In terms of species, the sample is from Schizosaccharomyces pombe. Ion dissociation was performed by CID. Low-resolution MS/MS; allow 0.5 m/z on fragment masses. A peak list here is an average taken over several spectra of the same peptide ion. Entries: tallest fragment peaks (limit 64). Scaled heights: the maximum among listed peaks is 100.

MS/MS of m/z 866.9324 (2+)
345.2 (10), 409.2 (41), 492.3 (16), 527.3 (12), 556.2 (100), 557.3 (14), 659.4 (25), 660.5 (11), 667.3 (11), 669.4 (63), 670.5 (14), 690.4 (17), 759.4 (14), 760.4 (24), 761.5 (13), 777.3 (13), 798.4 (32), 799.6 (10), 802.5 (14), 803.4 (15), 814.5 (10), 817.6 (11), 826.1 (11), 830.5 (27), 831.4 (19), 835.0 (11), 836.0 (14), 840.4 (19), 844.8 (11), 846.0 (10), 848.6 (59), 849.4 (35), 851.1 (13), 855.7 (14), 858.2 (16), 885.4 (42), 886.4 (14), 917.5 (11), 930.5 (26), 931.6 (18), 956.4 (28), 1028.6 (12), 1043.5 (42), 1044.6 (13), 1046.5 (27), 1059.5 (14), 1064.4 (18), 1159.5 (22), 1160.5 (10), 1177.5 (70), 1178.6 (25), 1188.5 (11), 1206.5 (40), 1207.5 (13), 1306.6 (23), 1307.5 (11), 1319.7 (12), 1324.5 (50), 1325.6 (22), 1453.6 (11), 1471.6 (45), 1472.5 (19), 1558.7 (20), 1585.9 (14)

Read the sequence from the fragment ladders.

Precursor: m/z 866.9324; charge: 2+; neutral mass: 1731.850 Da.

The y series goes from the C-terminus, and its starting value is water plus a proton (19.018):
y 409.2: +390.2 = a gap, not read here
y 556.2: +147.0 = F
y 669.4: +113.2 = L/I
y 798.4: +129.0 = E
y 885.4: +87.0 = S
y 956.4: +71.0 = A
y 1043.5: +87.1 = S
y 1206.5: +163.0 = Y
y 1319.7: +113.2 = L/I
Taking the last y ion from MH+ leaves 413.2 = a gap, not read here

b series from the N-terminal end, starting value H+ (1.007):
b 527.3: +526.3 = a gap, not read here
b 690.4: +163.1 = Y
b 777.3: +86.9 = S
b 848.6: +71.3 = A
b 1064.4: +215.8 = a gap, perhaps C + L/I, or D + T, or E + S
b 1177.5: +113.1 = L/I
b 1324.5: +147.0 = F
b 1471.6: +147.1 = possibly F, or M(+15.99)
b 1558.7: +87.1 = S
Step from the last b ion to MH+ less water: 156.1 = R

These singly charged ions give only part of the sequence: <gap 413.2>LYSASELF<gap 147.1>SR. L = Leu or Ile.

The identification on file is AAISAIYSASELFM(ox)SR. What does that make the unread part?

Gap 413.2 -> AAISA (413.227)
Gap 147.1 -> M(ox) (147.035)
Peptide mass: 1731.850 Da (calculated).

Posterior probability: 99%
Annotation: 409.2: y3 | 527.3: b6 | 556.2: y4 | 557.3: y4 isotope | 669.4: y5 | 670.5: y5 isotope | 690.4: b7 | 759.4: b8-H2O | 777.3: b8 | 798.4: y6 | 799.6: y6 isotope | 830.5: b9-H2O | 848.6: b9 | 849.4: b9 isotope | 858.2: precursor-H2O(2+) | 885.4: y7 | 886.4: y7 isotope | 917.5: b10-H2O | 956.4: y8 | 1043.5: y9 | 1044.6: y9 isotope | 1046.5: b11-H2O | 1064.4: b11 | 1159.5: b12-H2O | 1160.5: b12-H2O isotope | 1177.5: b12 | 1178.6: b12 isotope | 1188.5: y10-H2O | 1206.5: y10 | 1207.5: y10 isotope | 1306.6: b13-H2O | 1307.5: b13-H2O isotope | 1319.7: y11 | 1324.5: b13 | 1325.6: b13 isotope | 1453.6: b14-H2O | 1471.6: b14 | 1472.5: b14 isotope | 1558.7: b15